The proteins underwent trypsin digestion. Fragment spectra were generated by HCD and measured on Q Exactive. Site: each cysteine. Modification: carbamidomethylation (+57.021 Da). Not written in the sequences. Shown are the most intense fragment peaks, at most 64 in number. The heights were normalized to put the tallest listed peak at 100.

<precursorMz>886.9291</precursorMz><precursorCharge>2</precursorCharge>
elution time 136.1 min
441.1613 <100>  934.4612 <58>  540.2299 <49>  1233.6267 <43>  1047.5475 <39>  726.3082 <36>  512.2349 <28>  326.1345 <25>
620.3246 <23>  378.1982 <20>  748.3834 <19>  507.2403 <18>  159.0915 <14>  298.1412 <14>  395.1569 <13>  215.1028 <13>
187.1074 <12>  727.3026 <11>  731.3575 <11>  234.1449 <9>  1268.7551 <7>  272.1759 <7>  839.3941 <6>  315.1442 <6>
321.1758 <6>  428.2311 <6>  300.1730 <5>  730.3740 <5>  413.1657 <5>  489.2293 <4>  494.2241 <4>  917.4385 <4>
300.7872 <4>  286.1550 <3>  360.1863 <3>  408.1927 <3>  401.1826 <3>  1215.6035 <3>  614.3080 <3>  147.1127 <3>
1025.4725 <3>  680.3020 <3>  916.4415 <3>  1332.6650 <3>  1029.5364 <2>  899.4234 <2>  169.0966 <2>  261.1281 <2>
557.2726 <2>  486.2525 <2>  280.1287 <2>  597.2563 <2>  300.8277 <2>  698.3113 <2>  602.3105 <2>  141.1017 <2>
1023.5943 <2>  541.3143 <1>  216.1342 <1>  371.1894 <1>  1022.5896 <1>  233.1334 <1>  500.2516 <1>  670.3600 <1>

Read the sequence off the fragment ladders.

The precursor at m/z 886.9291, charge 2+, has a neutral mass of 1771.844 Da.

The y series is read from the C-terminus and starts from water plus a proton (19.018):
y1 147.1127: +128.0949 = K
y2 234.1449: +87.0322 = S
y3 321.1758: +87.0309 = S
y4 378.1982: +57.0224 = G
y5 507.2403: +129.0421 = E
y6 620.3246: +113.0843 = L/I
y7 748.3834: +128.0588 = Q
y8 934.4612: +186.0778 = W
y9 1047.5475: +113.0863 = L/I
y10 1233.6267: +186.0792 = W
The gap from the last y ion to the whole peptide (MH+) is 539.22, which corresponds to a stretch that the mass alone does not identify

b series, reading in from the N-terminus, initial value a proton (1.007):
b? 326.1345: +325.1272 = a stretch that the mass alone does not identify
b? 441.1613: +115.0268 = D
b? 540.2299: +99.0686 = V
b? 726.3082: +186.0783 = W
b? 839.3941: +113.0859 = L/I
b? 1025.4725: +186.0784 = W

These singly charged ions give only part of the sequence: [325.1272]DVWLWQLEGSSK. Read L as L or I.

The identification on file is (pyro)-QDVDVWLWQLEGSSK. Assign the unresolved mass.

(pyro)-QDV weighs 325.127, for the gap of 325.1272.
Calculated mass 1771.842 Da; observed 1771.844 Da.

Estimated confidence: firm, 99%
Fragment matches: y1 at 147.1127, imm(W) at 159.0915, internal DV-CO at 187.1074, internal DV at 215.1028, y2-H2O at 216.1342, y2 at 234.1449, internal WL-CO at 272.1759, internal VW at 286.1550, a3 at 298.1412, internal WL at 300.1730, internal WQ at 315.1442, y3 at 321.1758, b3 at 326.1345, y4-H2O at 360.1863, internal QLE at 371.1894, y4 at 378.1982, internal DVW at 401.1826, a4 at 413.1657, internal LWQ at 428.2311, b4 at 441.1613, internal WLW at 486.2525, y5-H2O at 489.2293, internal VDVW at 500.2516, y5 at 507.2403, a5 at 512.2349, b5 at 540.2299, internal LWQL at 541.3143, internal WQLE at 557.2726, y6-H2O at 602.3105, internal WLWQ at 614.3080, y6 at 620.3246, a6 at 698.3113, b6 at 726.3082, y7-H2O at 730.3740, y7-NH3 at 731.3575, y7 at 748.3834, b7 at 839.3941, y8-NH3 at 917.4385, y8 at 934.4612, b8 at 1025.4725, y9-H2O at 1029.5364, y9 at 1047.5475, y10 at 1233.6267